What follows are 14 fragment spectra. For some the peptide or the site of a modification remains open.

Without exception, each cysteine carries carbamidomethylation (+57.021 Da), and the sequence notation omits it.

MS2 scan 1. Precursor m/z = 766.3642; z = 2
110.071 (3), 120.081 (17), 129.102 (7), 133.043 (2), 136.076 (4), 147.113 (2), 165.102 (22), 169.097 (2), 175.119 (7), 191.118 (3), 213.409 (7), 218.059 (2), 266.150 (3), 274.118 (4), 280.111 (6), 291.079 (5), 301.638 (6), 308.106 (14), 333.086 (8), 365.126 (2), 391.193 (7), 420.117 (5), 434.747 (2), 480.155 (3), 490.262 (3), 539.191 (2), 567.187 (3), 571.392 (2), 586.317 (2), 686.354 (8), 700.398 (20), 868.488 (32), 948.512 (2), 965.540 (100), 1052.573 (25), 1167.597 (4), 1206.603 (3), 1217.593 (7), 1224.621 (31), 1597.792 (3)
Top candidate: FCGDSPPAPIVSER - confident, 99%
Calculated mass: 1530.7137 Da
Mass error: +0.1 ppm
Neutral mass: 1530.714 Da
Peak identities:
- y9, 965.540
- y8, 868.488
- y12, 1224.621
- y10, 1052.573
- y6, 700.398
- imm(F), 120.081
- b2, 308.106
- int CGD, 333.086
- y1, 175.119
- y3, 391.193
- a2, 280.111
- int CGDS, 420.117
- y11, 1167.597
- b4, 480.155
- int PPA, 266.150
- y12-H2O, 1206.603
- y4, 490.262
- b5, 567.187
- imm(C(cam)), 133.043
- b3, 365.126
- y9-NH3, 948.512
- y5-NH3, 586.317
- int CG, 218.059
- a5, 539.191
- y8^2, 434.747
- int PA, 169.097

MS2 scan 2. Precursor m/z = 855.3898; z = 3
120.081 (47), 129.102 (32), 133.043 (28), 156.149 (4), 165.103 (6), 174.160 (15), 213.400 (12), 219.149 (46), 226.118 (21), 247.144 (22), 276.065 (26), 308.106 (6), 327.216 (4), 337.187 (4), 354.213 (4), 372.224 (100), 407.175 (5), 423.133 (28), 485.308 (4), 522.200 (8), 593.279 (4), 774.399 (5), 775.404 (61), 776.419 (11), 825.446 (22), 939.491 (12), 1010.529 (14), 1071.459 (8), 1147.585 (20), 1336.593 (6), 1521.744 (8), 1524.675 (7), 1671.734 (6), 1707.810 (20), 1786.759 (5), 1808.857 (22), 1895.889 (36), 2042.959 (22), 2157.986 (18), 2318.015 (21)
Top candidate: VFCDFSTGETCIHANPENIPQK - confident, 99%
Calculated mass: 2563.1472 Da
Mass error: +0.2 ppm
Neutral mass: 2563.148 Da
Peak identities:
- y3, 372.224
- imm(F), 120.081
- a2, 219.149
- y17, 1895.889
- y1-H2O, 129.102
- imm(C(cam)), 133.043
- int FCD, 423.133
- int CD, 276.065
- y18, 2042.959
- y7, 825.446
- b2, 247.144
- y16, 1808.857
- y20, 2318.015
- int PQ, 226.118
- y15, 1707.810
- y10, 1147.585
- y19, 2157.986
- y9, 1010.529
- y8, 939.491
- y13, 1521.744
- b4, 522.200
- int FC, 308.106
- b3, 407.175
- y3-H2O, 354.213
- y4, 485.308

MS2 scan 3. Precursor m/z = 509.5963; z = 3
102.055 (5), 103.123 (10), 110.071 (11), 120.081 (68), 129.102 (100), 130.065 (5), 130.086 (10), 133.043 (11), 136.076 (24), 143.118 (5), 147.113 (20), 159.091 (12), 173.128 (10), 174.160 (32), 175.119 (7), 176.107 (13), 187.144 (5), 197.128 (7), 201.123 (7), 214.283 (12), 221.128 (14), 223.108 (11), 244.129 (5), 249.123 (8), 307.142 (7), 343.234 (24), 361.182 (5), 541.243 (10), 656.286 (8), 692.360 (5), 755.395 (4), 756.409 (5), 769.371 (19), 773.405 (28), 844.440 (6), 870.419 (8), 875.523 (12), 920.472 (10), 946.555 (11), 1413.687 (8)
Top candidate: LSYDKDIDSFPVK - leaning, 70%; else LSYDKDLDSFPVK - doubtful, 30%
I/L variants: identical fragment masses.
Neutral mass: 1525.767 Da
Peak identities under the best match:
- y1-H2O, 129.102
- imm(F), 120.081
- y3, 343.234
- imm(Y), 136.076
- y1, 147.113
- y8, 920.472
- y1-NH3, 130.086
- a2, 173.128
- y12, 1413.687
- b2, 201.123
- y6, 692.360

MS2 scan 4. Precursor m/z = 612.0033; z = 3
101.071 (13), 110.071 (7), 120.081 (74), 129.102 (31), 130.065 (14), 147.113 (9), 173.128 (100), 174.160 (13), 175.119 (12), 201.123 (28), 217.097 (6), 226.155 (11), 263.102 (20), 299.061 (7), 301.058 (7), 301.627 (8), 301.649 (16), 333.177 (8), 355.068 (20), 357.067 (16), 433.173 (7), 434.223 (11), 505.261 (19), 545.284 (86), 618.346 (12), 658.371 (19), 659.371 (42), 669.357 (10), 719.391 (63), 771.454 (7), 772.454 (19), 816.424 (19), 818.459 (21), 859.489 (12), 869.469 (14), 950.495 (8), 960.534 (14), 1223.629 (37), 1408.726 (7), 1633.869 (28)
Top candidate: TVPKTVENFVTLATGEK - confident, 99%
Calculated mass: 1832.9884 Da
Mass error: -0.2 ppm
Neutral mass: 1832.988 Da
Peak identities:
- a2, 173.128
- imm(F), 120.081
- y7, 719.391
- y1-H2O, 129.102
- y15, 1633.869
- b2, 201.123
- y8, 818.459
- y5, 505.261
- b8, 869.469
- y6, 618.346
- int PK, 226.155
- y4, 434.223
- int PKTVEN, 669.357
- y1, 147.113
- y3, 333.177
- y13, 1408.726

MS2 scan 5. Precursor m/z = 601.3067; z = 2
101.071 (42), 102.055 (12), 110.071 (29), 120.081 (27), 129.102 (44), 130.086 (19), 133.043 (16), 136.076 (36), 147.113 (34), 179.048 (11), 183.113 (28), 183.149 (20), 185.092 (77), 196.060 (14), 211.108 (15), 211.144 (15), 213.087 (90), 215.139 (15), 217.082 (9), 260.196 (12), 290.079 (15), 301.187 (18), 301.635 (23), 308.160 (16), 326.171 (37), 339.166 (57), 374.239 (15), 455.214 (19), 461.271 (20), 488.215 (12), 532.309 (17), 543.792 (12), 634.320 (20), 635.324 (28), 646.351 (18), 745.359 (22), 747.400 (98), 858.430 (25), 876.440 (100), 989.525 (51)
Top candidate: DPLETNASNLK - confident, 99%
Calculated mass: 1200.5986 Da
Mass error: +0.2 ppm
Neutral mass: 1200.599 Da
Peak identities:
- y8, 876.440
- y7, 747.400
- b2, 213.087
- a2, 185.092
- y9, 989.525
- y1-H2O, 129.102
- b3, 326.171
- y1, 147.113
- y8-H2O, 858.430
- y4, 461.271
- int PL-CO, 183.149
- b4, 455.214
- y1-NH3, 130.086
- y6, 646.351
- y5, 532.309
- b3-H2O, 308.160
- y3, 374.239
- int PL, 211.144
- imm(E), 102.055
- y2, 260.196
- y10^2, 543.792

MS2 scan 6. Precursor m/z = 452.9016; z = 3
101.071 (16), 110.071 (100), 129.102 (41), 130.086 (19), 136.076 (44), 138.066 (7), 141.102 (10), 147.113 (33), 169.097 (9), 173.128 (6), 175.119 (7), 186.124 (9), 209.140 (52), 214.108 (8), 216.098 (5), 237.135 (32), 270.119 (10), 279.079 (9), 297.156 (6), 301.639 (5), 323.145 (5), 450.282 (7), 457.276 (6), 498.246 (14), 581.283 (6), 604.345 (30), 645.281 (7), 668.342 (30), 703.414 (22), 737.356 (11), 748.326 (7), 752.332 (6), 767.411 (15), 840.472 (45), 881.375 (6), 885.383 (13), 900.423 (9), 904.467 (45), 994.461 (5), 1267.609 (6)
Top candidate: KLSQYGDDFRK - fairly confident, 90%
Calculated mass: 1355.6834 Da
Mass error: -0.3 ppm
Neutral mass: 1355.683 Da
Peak identities:
- imm(Y), 136.076
- y1-H2O, 129.102
- y1, 147.113
- y1-NH3, 130.086
- imm(Q), 101.071
- y6, 737.356
- y7, 900.423
- y3, 450.282
- b4, 457.276

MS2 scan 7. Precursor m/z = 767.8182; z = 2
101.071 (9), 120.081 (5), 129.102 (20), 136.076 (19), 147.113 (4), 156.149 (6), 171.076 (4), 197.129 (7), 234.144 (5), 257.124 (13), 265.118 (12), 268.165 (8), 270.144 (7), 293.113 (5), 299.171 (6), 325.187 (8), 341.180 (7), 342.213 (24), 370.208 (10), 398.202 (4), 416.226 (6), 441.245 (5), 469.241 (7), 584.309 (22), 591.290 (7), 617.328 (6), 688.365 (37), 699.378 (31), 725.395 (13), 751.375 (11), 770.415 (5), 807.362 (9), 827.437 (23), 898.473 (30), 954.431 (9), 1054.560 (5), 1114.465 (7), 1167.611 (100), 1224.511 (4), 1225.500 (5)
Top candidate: YEQCFTDNGWSK - confident, 99%
Calculated mass: 1533.6194 Da
Mass error: +1.6 ppm
Neutral mass: 1533.622 Da
Peak identities:
- y1-H2O, 129.102
- imm(Y), 136.076
- a2, 265.118
- y7, 807.362
- imm(Q), 101.071
- y8, 954.431
- y9, 1114.465
- y5, 591.290
- b2, 293.113
- imm(F), 120.081
- y10-NH3, 1225.500
- y2, 234.144
- y10-H2O, 1224.511
- y1, 147.113

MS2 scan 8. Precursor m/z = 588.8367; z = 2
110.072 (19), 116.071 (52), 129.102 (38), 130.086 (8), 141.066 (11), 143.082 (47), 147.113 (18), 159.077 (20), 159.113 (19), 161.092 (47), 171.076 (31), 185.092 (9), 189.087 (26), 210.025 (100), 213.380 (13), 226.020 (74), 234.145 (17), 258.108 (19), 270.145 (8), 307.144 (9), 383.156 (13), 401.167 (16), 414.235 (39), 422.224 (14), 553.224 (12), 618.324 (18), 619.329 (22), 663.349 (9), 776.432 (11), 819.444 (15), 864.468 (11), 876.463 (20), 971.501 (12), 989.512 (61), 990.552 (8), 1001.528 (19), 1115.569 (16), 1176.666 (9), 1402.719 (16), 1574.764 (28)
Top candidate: unassigned
Neutral mass: 1175.659 Da

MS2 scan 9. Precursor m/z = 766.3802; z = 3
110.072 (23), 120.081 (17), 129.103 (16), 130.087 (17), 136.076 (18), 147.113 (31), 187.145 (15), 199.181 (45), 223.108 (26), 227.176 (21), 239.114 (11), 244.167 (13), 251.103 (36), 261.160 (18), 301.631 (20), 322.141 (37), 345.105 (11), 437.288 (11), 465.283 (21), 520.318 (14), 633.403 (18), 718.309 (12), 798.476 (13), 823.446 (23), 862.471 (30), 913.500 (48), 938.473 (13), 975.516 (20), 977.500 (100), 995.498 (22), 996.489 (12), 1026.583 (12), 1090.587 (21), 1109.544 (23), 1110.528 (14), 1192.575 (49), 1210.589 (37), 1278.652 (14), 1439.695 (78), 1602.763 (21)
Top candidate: SYAIFLYPEDGLNFHGTQPK - fairly confident, 90%
Calculated mass: 2296.1164 Da
Mass error: +1.0 ppm
Neutral mass: 2296.119 Da
Peak identities:
- y13, 1439.695
- b3, 322.141
- b2, 251.103
- y1, 147.113
- a2, 223.108
- imm(H), 110.072
- y14, 1602.763
- imm(Y), 136.076
- imm(F), 120.081
- y1-NH3, 130.087
- y1-H2O, 129.103
- y2, 244.167

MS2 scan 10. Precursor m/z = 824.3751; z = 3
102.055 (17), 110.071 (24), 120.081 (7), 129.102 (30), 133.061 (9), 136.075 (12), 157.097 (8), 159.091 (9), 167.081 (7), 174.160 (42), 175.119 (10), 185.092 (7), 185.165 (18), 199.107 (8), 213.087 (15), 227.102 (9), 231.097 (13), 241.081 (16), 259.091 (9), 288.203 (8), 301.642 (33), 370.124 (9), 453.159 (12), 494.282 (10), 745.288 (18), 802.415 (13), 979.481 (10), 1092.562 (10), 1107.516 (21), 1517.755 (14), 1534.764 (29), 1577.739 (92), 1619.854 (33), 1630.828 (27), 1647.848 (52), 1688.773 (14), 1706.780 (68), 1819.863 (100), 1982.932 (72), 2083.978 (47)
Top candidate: EEETYIEPEIIEEEEDRYR - fairly confident, 90%
Calculated mass: 2470.1024 Da
Mass error: +0.4 ppm
Taxon: Xenopus laevis
Neutral mass: 2470.103 Da
Peak identities:
- y14, 1819.863
- y12, 1577.739
- y15, 1982.932
- y13, 1706.780
- y16, 2083.978
- a1, 102.055
- b2-H2O, 241.081
- y13-H2O, 1688.773
- a2, 231.097
- imm(Y), 136.075
- y3, 494.282
- y1, 175.119
- int EP, 227.102
- b2, 259.091
- b3-H2O, 370.124
- int EP-CO, 199.107

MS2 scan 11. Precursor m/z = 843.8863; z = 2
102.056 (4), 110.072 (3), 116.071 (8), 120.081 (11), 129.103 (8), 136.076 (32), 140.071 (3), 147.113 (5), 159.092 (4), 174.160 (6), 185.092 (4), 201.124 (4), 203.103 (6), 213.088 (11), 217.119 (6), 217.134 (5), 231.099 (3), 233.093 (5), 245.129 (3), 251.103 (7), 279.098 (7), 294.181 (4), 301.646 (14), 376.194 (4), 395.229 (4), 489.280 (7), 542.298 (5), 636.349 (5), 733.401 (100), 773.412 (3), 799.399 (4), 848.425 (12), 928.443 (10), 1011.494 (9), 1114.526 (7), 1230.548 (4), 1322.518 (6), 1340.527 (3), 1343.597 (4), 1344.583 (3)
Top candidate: ETLNDWEEQFTFK - confident, 99%
Calculated mass: 1685.7573 Da
Mass error: +0.4 ppm
Taxon: Xenopus laevis
Neutral mass: 1685.758 Da
Peak identities:
- imm(F), 120.081
- b2-H2O, 213.088
- y7, 928.443
- y1-H2O, 129.103
- y8, 1114.526
- a2, 203.103
- y4, 542.298
- y1, 147.113
- imm(W), 159.092
- y3, 395.229
- y6, 799.399
- y2, 294.181
- a1, 102.056
- y10, 1343.597
- b2, 231.099

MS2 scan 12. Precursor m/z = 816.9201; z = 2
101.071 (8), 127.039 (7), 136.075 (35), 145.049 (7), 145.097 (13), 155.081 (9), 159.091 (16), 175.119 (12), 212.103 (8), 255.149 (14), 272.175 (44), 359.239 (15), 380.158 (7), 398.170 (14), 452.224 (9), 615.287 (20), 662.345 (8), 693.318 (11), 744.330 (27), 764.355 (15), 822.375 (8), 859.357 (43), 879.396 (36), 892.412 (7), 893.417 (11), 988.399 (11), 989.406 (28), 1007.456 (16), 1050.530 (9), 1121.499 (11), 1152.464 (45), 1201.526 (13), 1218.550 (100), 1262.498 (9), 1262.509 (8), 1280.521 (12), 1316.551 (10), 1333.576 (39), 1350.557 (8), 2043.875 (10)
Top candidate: GPVTEVTVTTVDESAK - tentative, 60%
Neutral mass: 1631.826 Da
Peak identities:
- y10, 1050.530
- b2, 155.081

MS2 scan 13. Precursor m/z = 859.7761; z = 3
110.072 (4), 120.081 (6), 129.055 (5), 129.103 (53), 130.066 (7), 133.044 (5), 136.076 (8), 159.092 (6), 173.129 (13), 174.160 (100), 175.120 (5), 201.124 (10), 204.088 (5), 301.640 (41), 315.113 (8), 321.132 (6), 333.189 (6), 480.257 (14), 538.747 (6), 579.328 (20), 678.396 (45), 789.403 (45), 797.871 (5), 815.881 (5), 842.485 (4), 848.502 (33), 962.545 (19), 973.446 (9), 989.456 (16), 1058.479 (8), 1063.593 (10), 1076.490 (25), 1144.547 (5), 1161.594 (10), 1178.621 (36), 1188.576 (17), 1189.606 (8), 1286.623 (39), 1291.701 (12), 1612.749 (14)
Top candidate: VTSSLDRDDSPIIDTNGIVVFGTR - confident, 99%
Calculated mass: 2576.3082 Da
Mass error: -0.7 ppm
Neutral mass: 2576.306 Da
Peak identities:
- y6, 678.396
- b12, 1286.623
- y11, 1178.621
- y8, 848.502
- b10, 1076.490
- y5, 579.328
- y9, 962.545
- b9, 989.456
- y4, 480.257
- a2, 173.129
- y12, 1291.701
- y11-NH3, 1161.594
- b2, 201.124
- y10, 1063.593
- b10-H2O, 1058.479
- imm(F), 120.081
- b10^2, 538.747
- y3, 333.189
- y1, 175.120

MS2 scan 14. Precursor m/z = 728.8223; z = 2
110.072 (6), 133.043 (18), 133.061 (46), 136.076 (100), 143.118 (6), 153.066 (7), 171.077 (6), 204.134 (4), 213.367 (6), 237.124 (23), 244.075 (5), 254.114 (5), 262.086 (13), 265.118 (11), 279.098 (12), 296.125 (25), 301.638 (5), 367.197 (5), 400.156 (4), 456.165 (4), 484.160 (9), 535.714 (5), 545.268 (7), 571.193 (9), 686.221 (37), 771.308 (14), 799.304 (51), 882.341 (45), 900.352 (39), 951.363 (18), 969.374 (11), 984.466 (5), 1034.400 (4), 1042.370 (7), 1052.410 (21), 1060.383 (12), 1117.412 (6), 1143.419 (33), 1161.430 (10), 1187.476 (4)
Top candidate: CENSDNSGLIYGK - tentative, 60%
Neutral mass: 1455.630 Da
Peak identities:
- imm(Y), 136.076
- a1, 133.043
- a2, 262.086
- y3, 367.197
- y2, 204.134

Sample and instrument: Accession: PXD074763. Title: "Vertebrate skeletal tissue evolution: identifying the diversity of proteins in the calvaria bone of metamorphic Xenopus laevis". Species: Xenopus laevis. Digestion: trypsin. What were the spectra measured on? Q Exactive HF-X. These are deconvoluted peaks, so an ion of higher charge, the precursor included, can appear at its 1+ m/z.